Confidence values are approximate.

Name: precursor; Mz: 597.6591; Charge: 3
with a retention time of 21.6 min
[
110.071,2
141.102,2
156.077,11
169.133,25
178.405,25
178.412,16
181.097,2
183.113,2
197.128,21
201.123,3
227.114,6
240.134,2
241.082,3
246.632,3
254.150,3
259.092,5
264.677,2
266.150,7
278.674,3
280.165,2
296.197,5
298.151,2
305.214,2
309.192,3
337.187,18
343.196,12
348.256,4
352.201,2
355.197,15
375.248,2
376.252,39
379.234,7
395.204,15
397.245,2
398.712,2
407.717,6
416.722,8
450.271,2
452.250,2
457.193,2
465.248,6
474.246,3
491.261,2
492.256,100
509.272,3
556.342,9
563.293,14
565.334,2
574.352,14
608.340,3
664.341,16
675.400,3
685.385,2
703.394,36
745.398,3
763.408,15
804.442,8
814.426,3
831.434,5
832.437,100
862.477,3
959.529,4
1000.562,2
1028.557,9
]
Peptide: [+304.2071]-APTEEPVVTAPPAAH
Assignment confidence: almost certain
Competing matches: none found
PTMs: a TMTpro tag on the N-terminus; Chemical formula: C74[13C]7H128N18[15N]2O25; Precursor error: +1.1 ppm; Source protein: Angiomotin-like protein 2 (AMOTL2, Q9Y2J4); Organism: Homo sapiens; Measured neutral mass: 1789.955 Da; Peptide ends: one end was not made by the enzyme; Residues the ladder does not order: P2-T3
Marked peaks: 110.07 -> H immonium, 156.08 -> y1, 169.13 -> int(PV-CO), 183.11 -> int(VT-H2O), 197.13 -> int(PV), 201.12 -> int(VT), 227.11 -> y2, 240.13 -> int(PAA), 241.08 -> int(EE-H2O), 246.63 -> y5++, 259.09 -> int(EE), 266.15 -> int(APP), 296.20 -> int(PVV), 298.15 -> y3, 305.21 -> whole tag, 337.19 -> int(APPA), 348.26 -> a1, 376.25 -> b1, 395.20 -> y4, 397.25 -> int(PVVT), 457.19 -> int(PTEE), 492.26 -> y5, 556.34 -> b3-H2O, 563.29 -> y6, 565.33 -> int(PVVTAP), 574.35 -> b3, 664.34 -> y7, 675.40 -> a4, 685.39 -> b4-H2O, 703.39 -> b4, 745.40 -> y8-H2O, 763.41 -> y8, 804.44 -> a5, 814.43 -> b5-H2O, 832.44 -> b5, 862.48 -> y9, 959.53 -> y10, 1000.56 -> a7, 1028.56 -> b7

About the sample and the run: The biological material was derived from Homo sapiens. The sample: strain: HCT116; material: cell lysate; extract: soluble fraction after 48-58 °C heat gradient; multiplexed treatments: water control, O-acetyl-ADP-ribose, ADP-ribose, nicotinamide, NAD, AMP (1 mM each). Protein cleavage by trypsin. Acquisition details: instrument Orbitrap Fusion Lumos, fragmentation HCD.